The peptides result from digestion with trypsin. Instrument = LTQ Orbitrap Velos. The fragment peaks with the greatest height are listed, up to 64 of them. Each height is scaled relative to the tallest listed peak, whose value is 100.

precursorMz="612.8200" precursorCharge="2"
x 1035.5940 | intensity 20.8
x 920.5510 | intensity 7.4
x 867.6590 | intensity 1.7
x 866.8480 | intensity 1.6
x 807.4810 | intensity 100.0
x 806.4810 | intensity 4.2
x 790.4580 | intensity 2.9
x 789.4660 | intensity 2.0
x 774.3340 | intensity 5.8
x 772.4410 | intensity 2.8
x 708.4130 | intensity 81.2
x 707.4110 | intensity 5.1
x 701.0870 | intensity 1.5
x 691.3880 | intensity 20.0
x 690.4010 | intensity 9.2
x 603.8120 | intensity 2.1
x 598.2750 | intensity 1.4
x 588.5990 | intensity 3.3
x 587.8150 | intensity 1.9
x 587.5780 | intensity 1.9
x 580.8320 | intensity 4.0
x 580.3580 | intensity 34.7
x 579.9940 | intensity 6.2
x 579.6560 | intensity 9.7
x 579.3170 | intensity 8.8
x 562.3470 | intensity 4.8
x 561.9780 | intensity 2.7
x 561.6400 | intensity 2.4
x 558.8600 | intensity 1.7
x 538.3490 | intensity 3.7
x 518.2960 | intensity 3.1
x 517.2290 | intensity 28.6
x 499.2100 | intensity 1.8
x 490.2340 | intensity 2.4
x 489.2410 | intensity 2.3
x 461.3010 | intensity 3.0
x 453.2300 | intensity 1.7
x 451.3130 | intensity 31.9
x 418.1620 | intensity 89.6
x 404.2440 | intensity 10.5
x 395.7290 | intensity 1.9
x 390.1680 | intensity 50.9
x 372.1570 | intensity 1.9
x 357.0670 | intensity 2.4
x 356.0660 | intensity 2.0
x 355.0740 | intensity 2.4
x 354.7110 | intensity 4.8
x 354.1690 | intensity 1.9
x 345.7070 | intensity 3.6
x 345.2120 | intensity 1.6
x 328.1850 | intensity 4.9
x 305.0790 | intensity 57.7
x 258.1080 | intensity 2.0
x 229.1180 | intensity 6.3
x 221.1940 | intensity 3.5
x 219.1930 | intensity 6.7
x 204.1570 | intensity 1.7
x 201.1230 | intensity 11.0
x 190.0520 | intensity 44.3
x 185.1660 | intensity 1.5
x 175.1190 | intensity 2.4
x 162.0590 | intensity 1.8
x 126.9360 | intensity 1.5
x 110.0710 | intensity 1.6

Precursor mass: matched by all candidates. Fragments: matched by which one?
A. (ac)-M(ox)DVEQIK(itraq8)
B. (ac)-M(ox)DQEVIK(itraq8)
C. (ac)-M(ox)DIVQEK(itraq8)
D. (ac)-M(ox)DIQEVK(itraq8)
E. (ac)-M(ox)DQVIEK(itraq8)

C, that is, (ac)-M(ox)DIVQEK(itraq8).

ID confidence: 90%
Peak annotations: 807.48 y4, 418.16 b3, 708.41 y3, 305.08 b2, 390.17 a3, 190.05 b1, 580.36 y2, 451.31 y1, 517.23 b4, 1035.59 y6, 691.39 y3-NH3, 201.12 internal DI-CO, 404.24 y4(2+), 690.40 y3-H2O, 229.12 internal DI, 774.33 b6, 328.19 internal DIV, 562.35 y2-H2O, 518.30 y6(2+), 790.46 y4-NH3, 603.81 prec-H2O(2+), 789.47 y4-H2O, 258.11 internal QE, 395.73 y4-NH3(2+), 162.06 a1, 453.23 b4-CH4SO